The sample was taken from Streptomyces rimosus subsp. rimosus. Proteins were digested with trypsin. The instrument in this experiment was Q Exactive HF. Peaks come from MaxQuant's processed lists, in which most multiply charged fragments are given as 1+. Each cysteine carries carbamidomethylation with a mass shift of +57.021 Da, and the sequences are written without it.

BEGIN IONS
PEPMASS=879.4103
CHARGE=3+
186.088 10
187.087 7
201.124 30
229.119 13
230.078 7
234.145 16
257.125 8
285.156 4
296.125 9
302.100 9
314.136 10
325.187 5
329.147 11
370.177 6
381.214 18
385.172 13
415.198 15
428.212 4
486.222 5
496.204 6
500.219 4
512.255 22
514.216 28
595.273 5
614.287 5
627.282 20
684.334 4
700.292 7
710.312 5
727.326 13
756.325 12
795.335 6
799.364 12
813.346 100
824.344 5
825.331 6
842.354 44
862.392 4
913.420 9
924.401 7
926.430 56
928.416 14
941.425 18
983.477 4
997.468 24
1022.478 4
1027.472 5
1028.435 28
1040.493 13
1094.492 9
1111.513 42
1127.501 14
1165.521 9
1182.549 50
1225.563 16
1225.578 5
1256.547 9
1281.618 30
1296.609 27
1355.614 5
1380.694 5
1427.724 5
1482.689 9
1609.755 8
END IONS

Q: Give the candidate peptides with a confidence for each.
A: DIWPSEAEVNDVVANAIGEDMFSK (secure, 99%)

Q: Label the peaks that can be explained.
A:
y7+ 813.346
y8+ 926.430
y11+ 1182.549
y10+ 1111.513
a2+ 201.124
y12+ 1281.618
internal-PSEAE 514.216
y9+ 997.468
b4+ 512.255
y5+ 627.282
y3+ 381.214
y2+ 234.145
b3+ 415.198
b2+ 229.119
internal-PSEA 385.172
y6+ 756.325
b7+ 799.364
internal-VND 329.147
internal-AN 186.088
internal-PSE 314.136
internal-PSE-H2O 296.125
b11+ 1256.547
internal-GED 302.100
y11-NH3+ 1165.521
y10-NH3+ 1094.492
y15+ 1609.755
internal-ANA 257.125
internal-ND 230.078
y7-H2O+ 795.335
b6-H2O+ 710.312
y13+ 1380.694
b9+ 1027.472
b12+ 1355.614
internal-WPSE 500.219
internal-VNDV 428.212
internal-VAN 285.156

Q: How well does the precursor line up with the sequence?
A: The deviation from the calculated m/z of 879.4110 is -0.8 ppm.

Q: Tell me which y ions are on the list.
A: y2, y3, y5, y6, y7, y8, y9, y10, y11, y12, y13 and y15.

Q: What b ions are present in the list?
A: b2, b3, b4, b7, b9, b11 and b12.